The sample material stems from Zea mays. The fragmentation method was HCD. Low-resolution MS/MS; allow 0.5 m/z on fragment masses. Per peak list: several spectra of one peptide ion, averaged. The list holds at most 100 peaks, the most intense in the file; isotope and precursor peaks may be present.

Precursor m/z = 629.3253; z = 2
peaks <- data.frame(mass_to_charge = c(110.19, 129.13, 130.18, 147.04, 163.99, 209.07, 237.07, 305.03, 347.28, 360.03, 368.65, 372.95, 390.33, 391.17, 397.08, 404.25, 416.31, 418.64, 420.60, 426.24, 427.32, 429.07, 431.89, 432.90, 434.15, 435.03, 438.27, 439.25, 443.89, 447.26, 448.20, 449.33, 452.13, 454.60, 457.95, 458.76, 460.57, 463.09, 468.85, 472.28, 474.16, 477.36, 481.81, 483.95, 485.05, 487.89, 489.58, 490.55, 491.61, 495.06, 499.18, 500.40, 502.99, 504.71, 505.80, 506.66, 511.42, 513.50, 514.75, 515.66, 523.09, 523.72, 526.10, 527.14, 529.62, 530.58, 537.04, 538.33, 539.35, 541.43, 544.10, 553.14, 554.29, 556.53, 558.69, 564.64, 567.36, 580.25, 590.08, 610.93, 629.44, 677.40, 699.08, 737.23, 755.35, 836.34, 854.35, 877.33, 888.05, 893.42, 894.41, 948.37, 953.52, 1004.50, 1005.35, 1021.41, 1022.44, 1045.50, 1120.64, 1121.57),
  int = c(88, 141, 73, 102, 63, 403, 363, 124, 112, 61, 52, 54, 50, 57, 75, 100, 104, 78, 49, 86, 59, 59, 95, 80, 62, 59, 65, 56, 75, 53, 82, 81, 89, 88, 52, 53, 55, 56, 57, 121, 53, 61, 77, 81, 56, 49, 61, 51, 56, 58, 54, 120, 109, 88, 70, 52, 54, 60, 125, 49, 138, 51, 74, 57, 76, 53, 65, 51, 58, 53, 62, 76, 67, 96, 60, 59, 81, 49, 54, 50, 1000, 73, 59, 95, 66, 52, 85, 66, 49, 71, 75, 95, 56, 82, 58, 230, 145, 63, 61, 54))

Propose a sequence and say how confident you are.
HVQSESSVVSAK (prob. 99%)

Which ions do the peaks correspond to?
147.04 = y1; 305.03 = y3; 404.25 = y4; 677.40 = y7; 893.42 = y9; 447.26 = y9^2; 1021.41 = y10; 1120.64 = y11; 237.07 = b2; 452.13 = b4; 854.35 = b8; 129.13 = y1-H2O; 737.23 = b7-H2O; 836.34 = b8-H2O; 209.07 = a2; 1121.57 = y11+i

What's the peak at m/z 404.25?
Assignment for m/z 404.25: y4, i.e. the last 4 residues (VSAK), charge 1+.

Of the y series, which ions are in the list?
y1, y3, y4, y7, y9, y10 and y11.

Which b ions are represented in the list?
b2, b4 and b8.